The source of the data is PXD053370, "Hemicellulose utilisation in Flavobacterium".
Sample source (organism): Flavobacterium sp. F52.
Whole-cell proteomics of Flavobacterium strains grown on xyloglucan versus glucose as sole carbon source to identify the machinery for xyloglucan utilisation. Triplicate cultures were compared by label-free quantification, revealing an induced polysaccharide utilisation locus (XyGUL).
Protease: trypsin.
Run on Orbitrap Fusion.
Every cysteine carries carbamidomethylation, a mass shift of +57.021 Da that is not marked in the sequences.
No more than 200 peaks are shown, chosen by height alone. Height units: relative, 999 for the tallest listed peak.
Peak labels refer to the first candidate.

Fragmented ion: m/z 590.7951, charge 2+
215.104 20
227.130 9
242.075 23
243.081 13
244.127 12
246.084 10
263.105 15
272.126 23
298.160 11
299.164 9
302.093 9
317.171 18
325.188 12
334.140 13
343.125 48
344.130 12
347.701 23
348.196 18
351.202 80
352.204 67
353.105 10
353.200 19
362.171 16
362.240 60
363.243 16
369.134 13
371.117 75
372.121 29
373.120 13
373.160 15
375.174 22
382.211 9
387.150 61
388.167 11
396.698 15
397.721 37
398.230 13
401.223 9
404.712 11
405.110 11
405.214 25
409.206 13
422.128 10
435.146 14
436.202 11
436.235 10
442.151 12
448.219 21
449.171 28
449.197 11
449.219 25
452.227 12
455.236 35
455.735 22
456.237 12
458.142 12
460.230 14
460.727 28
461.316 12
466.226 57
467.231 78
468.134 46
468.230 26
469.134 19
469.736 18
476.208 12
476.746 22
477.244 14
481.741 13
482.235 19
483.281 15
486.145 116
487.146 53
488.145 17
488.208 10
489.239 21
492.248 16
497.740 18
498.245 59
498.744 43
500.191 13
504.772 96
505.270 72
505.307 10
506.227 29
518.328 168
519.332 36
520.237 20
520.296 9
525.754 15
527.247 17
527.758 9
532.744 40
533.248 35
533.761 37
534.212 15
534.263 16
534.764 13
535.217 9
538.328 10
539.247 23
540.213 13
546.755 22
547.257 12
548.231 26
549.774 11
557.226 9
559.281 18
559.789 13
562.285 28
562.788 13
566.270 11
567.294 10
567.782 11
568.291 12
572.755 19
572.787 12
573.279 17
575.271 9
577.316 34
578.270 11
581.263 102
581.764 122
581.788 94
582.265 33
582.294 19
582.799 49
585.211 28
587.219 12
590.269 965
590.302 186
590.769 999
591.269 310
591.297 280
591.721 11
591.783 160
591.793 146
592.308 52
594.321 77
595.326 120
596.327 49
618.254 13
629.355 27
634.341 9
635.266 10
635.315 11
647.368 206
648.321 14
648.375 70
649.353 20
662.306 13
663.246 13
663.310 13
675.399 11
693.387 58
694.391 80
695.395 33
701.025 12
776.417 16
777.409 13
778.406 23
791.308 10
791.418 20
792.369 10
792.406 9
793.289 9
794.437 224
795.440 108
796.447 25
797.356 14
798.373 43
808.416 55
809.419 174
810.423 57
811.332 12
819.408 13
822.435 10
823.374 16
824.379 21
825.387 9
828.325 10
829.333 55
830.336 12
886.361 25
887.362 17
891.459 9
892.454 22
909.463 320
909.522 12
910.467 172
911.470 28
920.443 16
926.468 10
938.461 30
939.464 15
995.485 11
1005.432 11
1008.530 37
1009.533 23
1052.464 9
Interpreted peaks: y3 +SKK = 362.240, y5 +GV = 518.328, y6 +E = 647.368, y7 +F = 794.437, y7²⁺ = 397.721, y8 +D = 909.463, y8²⁺ = 455.236, y9 +V = 1008.530, y9²⁺ = 504.772, y10²⁺ +D = 562.285, b3 +GDV = 272.126, b4 +D = 387.150, b5 +F = 534.212, y6-H2O = 629.355, y7-H2O = 776.417, y7-NH3 = 777.409, y8-H2O = 891.459, b4-H2O = 369.134, a3 = 244.127, parent-H2O²⁺ = 581.788, internal-FEG = 334.140, internal-VDF = 362.171, y3 13C = 363.243, y8²⁺ 13C = 455.735, y8²⁺ 13C2 = 456.237, y9²⁺ 13C = 505.270, y5 13C = 519.332, b5 13C = 535.217, y10²⁺ 13C = 562.788, parent-H2O²⁺ 13C = 582.294, y6 13C = 648.375, y7 13C = 795.440, y7 13C2 = 796.447, y8 13C = 910.467, y8 13C2 = 911.470, y9 13C = 1009.533
Peptide call: GDVDFEGVSKK
Estimated confidence: 0.99
Formula: C51H81N13O19 | Theoretical neutral mass: 1179.5772 Da | Error: -1.3 ppm | Explained intensity: 24% | Cleavages seen: 7 of 10 | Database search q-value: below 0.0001 | Stretches of unproven order: G7-V8, S9-K11